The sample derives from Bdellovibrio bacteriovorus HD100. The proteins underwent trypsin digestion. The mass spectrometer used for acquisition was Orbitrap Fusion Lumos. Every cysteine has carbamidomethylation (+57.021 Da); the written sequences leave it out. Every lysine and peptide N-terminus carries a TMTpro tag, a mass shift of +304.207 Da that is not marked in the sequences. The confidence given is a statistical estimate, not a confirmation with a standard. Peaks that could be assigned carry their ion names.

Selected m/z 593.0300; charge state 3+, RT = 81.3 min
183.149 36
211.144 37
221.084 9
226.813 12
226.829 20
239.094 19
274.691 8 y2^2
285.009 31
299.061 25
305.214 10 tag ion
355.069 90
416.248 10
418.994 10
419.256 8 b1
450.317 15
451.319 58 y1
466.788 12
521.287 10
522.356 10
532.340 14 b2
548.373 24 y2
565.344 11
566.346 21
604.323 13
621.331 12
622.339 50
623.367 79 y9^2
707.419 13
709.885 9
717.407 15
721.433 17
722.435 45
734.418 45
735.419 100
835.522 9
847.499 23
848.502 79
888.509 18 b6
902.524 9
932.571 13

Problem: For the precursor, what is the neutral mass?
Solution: 1776.068 Da, the result of (m/z minus 1.00728) times 3.

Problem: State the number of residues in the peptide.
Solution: Residue count: 11.

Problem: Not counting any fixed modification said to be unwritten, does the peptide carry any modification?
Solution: No, none to report.

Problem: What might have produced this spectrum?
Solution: NLIDAGILDPK
Probability: 0.95